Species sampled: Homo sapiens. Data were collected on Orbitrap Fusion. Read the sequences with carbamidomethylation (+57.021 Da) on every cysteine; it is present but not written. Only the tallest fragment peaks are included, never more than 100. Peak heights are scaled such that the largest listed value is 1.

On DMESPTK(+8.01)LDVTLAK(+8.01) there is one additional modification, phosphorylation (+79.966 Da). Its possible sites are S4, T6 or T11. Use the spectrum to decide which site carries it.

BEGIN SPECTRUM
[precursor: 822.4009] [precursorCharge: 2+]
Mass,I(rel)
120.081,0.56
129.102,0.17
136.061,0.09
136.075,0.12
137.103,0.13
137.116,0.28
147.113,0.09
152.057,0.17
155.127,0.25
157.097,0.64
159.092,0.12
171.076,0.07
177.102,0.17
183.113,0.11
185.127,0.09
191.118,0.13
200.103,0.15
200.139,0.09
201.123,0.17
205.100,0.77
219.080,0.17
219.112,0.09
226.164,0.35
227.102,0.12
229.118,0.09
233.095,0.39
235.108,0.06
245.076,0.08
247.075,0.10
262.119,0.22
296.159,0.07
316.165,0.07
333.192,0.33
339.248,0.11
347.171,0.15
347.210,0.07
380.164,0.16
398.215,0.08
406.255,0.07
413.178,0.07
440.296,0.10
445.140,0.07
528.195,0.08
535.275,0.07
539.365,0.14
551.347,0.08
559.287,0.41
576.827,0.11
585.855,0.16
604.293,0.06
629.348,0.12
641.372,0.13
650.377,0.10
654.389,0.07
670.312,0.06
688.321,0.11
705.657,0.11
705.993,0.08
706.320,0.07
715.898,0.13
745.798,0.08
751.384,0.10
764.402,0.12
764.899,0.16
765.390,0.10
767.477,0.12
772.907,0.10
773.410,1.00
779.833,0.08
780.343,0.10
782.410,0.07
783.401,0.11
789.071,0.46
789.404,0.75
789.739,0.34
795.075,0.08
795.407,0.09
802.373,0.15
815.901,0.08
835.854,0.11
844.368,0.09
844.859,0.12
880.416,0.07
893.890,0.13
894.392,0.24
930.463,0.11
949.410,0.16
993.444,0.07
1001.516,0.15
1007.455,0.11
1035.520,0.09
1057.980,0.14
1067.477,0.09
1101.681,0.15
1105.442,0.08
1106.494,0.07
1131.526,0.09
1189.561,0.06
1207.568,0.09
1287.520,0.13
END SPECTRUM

Judged by y10 2+ at 551.347 and y10 at 1101.681, the fit is to S4 and not to T6. It is S4, and not T11, that fits y5 at 539.365, y7 at 767.477 and y10 at 1101.681. S4 carries the modification: DMES(+79.97)PTK(+8.01)LDVTLAK(+8.01).

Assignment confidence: confident
Fragment matches: y1-H2O 137.116; y1 155.127; a2 219.080; y2 226.164; b2 247.075; y3 339.248; y4 440.296; b4-H3PO4 445.140; y5 539.365; y10 2+ 551.347; y11-H3PO4 2+ 585.855; b11-H3PO4 2+ 604.293; y12-H3PO4 2+ 650.377; y6 654.389; y13-H3PO4 2+ 715.898; y7 767.477; prec-H3PO4 2+ 773.410; b9-H3PO4 1007.455; y10 1101.681; b9 1105.442; b11-H3PO4 1207.568